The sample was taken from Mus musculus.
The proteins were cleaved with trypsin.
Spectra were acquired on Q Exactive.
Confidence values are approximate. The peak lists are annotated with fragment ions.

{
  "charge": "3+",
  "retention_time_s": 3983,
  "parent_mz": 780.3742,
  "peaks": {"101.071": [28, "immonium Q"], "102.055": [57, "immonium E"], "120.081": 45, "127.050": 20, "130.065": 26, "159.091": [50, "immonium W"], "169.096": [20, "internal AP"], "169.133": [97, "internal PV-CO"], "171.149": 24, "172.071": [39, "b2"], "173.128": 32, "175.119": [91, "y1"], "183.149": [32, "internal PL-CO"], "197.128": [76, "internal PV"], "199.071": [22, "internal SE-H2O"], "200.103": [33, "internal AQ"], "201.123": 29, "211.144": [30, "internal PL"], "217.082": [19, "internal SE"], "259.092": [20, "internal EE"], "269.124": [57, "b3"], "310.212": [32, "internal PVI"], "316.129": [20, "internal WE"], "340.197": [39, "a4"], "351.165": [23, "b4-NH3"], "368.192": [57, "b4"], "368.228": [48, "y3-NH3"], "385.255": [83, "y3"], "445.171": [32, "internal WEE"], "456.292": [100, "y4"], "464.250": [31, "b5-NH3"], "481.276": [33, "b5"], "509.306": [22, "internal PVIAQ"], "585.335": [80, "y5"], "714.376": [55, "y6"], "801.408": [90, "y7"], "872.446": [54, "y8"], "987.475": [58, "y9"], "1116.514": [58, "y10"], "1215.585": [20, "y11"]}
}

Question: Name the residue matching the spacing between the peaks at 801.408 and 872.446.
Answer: With a residue mass of 71.037, alanine (A) matches the gap of 71.038.

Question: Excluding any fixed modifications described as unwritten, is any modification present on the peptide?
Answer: Negative.

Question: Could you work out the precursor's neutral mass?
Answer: First m/z − 1.00728, then × 3: 2338.101 Da.

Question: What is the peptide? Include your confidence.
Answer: GNPVIAQWEEVEDASEEAPLR (0.99)

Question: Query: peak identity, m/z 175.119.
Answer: mz=175.119; ion=y1; description=the last residue (R), charge 1+

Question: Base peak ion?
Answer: The ion y4 gives the peak at m/z 456.292; it corresponds to the last 4 residues (APLR), charge 1+.

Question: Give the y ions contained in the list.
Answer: y1, y3, y4, y5, y6, y7, y8, y9, y10 and y11.

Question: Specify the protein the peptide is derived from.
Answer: Isoform 2 of Sarcalumenin (Srl, Q7TQ48-1), residues 450 to 470.